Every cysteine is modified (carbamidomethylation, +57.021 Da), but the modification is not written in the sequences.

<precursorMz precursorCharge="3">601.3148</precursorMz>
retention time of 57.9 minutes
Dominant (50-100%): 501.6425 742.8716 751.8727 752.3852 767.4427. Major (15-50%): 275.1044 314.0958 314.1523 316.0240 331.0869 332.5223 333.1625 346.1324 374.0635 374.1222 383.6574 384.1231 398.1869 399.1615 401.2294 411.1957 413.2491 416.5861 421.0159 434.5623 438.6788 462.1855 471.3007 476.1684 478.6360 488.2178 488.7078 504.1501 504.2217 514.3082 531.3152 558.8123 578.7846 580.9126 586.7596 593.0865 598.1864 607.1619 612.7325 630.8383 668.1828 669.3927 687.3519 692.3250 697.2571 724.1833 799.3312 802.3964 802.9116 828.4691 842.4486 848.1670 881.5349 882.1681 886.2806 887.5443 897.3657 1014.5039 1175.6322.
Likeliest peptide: SLVEDSGSFLVHTLAAR
Confidence in the match: 0.90
PTMs: none; Molecular formula: C79H128N22O26; Share of listed intensity explained: 17%; Bonds covered: 4 of 16; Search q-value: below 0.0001; Observed mass: 1800.923 Da; Residues the ladder does not order: S1-V3, D5-L10, V11-H12, T13-R17
Identified fragments:
- 742.8716: y14-18(2+)
- 751.8727: y14(2+)
- 767.4427: y7
- 413.2491: y4-17
- 687.3519: y13(2+)
- 531.3152: y5

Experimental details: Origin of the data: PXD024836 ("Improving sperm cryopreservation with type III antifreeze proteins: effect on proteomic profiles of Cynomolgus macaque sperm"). The protein sample was treated with trypsin for digestion. Instrument = timsTOF Pro.